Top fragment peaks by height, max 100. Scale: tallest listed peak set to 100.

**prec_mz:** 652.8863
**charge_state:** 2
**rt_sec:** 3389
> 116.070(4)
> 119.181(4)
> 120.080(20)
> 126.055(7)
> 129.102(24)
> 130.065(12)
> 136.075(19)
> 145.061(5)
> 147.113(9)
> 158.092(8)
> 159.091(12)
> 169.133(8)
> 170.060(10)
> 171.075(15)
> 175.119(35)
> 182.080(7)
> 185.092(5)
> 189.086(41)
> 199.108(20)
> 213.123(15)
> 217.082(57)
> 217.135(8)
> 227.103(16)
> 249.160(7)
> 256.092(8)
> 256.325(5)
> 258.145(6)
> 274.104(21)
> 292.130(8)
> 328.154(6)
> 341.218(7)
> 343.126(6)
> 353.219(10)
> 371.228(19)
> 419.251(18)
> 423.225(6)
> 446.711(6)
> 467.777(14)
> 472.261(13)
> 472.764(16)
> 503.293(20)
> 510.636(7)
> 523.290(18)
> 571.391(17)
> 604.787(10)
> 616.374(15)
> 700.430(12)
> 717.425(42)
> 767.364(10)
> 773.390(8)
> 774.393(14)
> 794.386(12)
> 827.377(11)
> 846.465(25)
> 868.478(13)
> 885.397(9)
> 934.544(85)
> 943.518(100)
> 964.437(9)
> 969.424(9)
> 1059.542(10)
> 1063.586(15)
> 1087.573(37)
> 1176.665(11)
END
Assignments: y1 = 175.119, y5 = 571.391, y6 = 700.430, y7 2+ = 419.251, y8 = 934.544, y8 2+ = 467.777, y9 = 1063.586, y10 = 1176.665, b3 = 371.228, y1-NH3 = 158.092, y9-H2O 2+ = 523.290, b3-H2O = 353.219, b7-H2O = 773.390
Proposed sequence: KLEPHEGLLLR
Confidence: almost certain, 99%
PTMs: none
Formula: C59H101N17O16
Calculated monoisotopic mass: 1303.7612 Da
Precursor error: -2.4 ppm
Source protein: Amino acid transporter heavy chain SLC3A2 (SLC3A2, P08195)
Protein positions: 615-625
Protein's organism: Homo sapiens
Observed mass: 1303.758 Da

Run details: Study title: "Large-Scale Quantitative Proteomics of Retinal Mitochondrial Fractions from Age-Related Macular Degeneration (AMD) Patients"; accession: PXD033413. Sampled organism(s): Homo sapiens. RPE pellets freeze/thawed, differential centrifugation to organelle-enriched fraction; surfactant cocktail extraction, precipitation, on-pellet tryptic digestion; nano-LC (65 cm C18, 180 min) Orbitrap Fusion Lumos DDA, HCD, 240k MS1 (IonStar label-free). Recorded for this sample: material: retinal pigment epithelium, organelle-enriched fraction; clinical group: early AMD (Minnesota Grading System stage 2). The digestion used trypsin. Measurements were performed with Orbitrap Fusion Lumos as the instrument.